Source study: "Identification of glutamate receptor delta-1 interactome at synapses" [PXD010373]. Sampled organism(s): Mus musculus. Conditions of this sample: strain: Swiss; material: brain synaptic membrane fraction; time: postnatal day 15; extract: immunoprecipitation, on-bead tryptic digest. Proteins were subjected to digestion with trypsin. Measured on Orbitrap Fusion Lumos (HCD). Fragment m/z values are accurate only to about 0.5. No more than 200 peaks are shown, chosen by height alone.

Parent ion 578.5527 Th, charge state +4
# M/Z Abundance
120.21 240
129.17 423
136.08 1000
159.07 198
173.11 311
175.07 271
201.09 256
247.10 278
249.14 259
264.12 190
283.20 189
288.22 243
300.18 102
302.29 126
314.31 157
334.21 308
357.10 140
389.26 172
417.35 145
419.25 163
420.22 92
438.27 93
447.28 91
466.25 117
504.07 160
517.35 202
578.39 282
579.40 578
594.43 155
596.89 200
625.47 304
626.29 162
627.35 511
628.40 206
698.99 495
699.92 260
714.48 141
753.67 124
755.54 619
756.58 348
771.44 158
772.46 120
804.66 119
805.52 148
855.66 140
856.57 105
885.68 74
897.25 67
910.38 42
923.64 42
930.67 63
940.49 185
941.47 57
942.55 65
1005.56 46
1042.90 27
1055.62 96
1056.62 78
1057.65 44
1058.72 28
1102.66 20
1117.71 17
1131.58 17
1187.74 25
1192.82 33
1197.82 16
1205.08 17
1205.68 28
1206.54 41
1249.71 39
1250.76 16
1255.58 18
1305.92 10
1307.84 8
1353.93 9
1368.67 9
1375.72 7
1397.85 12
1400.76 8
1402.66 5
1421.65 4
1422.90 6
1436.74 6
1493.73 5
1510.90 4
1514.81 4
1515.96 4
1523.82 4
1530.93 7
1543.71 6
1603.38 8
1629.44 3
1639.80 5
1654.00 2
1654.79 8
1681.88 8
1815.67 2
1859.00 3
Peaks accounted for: 175.07 [y1 +R]; 288.22 [y2 +L]; 627.35 [y5 +PLE]; 314.31 [y5(2+)]; 940.49 [y8 +GQK]; 1055.62 [y9 +D]; 1192.82 [y10 +H]; 596.89 [y10(2+)]; 1249.71 [y11 +G]; 625.47 [y11(2+)]; 698.99 [y12(2+) +F]; 466.25 [y12(3+)]; 504.07 [y13(3+) +L]; 855.66 [y15(2+) +TV]; 923.64 [y8-NH3]; 264.12 [a2]; 417.35 [y3 or y11(3+)]; 755.54 [y6 or y13(2+)]; 120.21 [imm. F]; 136.08 [imm. Y]; 628.40 [y5+i]; 941.47 [y8+i]; 1056.62 [y9+i]; 1250.76 [y11+i]
Possible sequences:
- QYYFTVLFGHDGQKPLELR [0.99]
Modified residues: none
Chemical formula: C109H159N27O29
Calculated mass: 2310.1797 Da
Matched intensity: 44%
Bond coverage: 10 of 18
Stretches of unproven order: Q1-F4, T5-V6, G12-K14, P15-E17